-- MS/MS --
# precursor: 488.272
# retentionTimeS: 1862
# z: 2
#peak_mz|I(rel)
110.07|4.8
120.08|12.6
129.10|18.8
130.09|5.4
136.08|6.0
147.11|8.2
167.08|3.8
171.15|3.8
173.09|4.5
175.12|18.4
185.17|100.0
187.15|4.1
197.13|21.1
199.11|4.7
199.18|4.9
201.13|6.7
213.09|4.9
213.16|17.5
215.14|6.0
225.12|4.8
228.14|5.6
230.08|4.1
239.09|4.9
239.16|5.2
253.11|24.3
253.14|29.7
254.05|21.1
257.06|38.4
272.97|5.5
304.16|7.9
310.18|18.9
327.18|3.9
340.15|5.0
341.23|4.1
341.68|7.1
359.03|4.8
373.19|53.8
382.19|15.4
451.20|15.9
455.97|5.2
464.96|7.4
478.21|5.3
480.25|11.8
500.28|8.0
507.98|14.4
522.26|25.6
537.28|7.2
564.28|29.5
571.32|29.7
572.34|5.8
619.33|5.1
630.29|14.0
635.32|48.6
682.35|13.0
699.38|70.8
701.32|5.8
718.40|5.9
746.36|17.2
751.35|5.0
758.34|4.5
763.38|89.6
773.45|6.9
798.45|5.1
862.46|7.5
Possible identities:
1. LVQALM(+15.99)ER (confidence 99%)
Modifications: oxidation on M6
Elemental formula: C41H74N12O13S
Calculated mass: 974.5219 Da
Explained intensity: 55%
Backbone bonds with an ion: 7 of 7
Order not fixed by the main ion series: none
Ions assigned:
185.17: a(2)
763.38: y(6)
699.38: y(6)-CH4SO
373.19: y(6)-H2O^2
635.32: y(5)
571.32: y(5)-CH4SO
564.28: y(4)
175.12: y(1)
213.16: b(2)
746.36: y(6)-NH3
451.20: y(3)
382.19: y(6)^2
500.28: y(4)-CH4SO
304.16: y(2)
862.46: y(7)
228.14: int. VQ
798.45: y(7)-CH4SO

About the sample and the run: The sample originates from Homo sapiens. Digestion was done with trypsin. Spectra were acquired by HCD fragmentation.